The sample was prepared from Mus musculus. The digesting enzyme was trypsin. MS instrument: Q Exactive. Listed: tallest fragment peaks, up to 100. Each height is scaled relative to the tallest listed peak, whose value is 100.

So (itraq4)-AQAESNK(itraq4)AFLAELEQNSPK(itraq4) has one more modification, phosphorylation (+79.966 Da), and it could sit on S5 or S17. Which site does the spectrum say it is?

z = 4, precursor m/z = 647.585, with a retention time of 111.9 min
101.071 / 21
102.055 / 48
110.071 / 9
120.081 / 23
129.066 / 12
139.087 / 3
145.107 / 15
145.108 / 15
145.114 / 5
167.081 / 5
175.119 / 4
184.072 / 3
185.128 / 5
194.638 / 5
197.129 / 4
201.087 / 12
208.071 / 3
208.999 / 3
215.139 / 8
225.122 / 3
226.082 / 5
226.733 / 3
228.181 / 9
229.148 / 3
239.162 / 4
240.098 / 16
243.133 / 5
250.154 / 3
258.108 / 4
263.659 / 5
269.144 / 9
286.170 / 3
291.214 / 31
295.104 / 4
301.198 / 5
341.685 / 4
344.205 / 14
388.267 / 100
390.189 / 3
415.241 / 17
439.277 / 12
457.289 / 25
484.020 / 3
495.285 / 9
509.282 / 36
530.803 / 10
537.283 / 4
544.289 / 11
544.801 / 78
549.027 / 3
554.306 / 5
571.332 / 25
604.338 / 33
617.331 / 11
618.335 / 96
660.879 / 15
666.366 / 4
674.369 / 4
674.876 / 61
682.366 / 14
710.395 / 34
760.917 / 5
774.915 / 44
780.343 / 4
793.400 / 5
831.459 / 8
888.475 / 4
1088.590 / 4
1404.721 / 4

Position of the modification: S17. Written out: (itraq4)-AQAESNK(itraq4)AFLAELEQNS(ph)PK(itraq4). b8++ at 544.801, b9++ at 618.335 and b10++ at 674.876 will fit S17 but will not fit S5.

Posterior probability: 99%
Matched peaks:
immonium Q	101.071
immonium E	102.055
immonium F	120.081
cleaved tag	145.108
LA internal	185.128
y2++	194.638
AE internal	201.087
EL-CO internal	215.139
EL-H2O internal	225.122
y3-H3PO4++	229.148
EQ-H2O internal	240.098
EL internal	243.133
EQ internal	258.108
y4-H3PO4++	286.170
y1+	291.214
b2+	344.205
y2+	388.267
b3+	415.241
y3-H3PO4+	457.289
b7++	509.282
b4+	544.289
b8++	544.801
y4-H3PO4+	571.332
b9++	618.335
b10-NH3++	666.366
b10++	674.876
b11++	710.395
b12++	774.915
y5-NH3+	780.343
b13++	831.459
b8+	1088.590